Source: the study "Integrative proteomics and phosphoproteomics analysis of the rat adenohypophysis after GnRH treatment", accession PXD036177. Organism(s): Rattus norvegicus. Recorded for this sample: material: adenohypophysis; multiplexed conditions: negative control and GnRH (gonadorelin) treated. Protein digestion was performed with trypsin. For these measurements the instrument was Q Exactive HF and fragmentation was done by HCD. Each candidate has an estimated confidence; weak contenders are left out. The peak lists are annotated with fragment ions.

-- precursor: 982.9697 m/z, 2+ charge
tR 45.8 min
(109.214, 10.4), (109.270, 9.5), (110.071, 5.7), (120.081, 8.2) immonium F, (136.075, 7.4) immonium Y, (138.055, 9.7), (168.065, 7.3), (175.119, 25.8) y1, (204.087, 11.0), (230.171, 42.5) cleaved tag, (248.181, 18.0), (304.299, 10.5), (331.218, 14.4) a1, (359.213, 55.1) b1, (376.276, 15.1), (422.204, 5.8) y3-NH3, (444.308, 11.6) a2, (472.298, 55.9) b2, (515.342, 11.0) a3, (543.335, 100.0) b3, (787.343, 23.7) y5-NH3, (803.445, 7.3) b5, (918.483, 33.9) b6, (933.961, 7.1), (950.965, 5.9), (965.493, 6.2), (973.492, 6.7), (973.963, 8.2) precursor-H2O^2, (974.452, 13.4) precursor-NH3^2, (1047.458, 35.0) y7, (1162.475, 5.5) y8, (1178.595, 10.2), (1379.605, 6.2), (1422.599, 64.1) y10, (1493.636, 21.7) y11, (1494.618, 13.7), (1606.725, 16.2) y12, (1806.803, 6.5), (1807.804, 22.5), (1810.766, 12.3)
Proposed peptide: [TMT6plex]-ELAPYDENW[Dioxidation]FYTR (strong)
PTMs: a TMT 6/10/11-plex tag on the N-terminus and dioxidation on W9
Theoretical neutral mass: 1963.9155 Da
Cleavages seen: 6 of 12
Observed mass: 1963.925 Da
Order not shown by the fragments: P4-Y5, E7-T12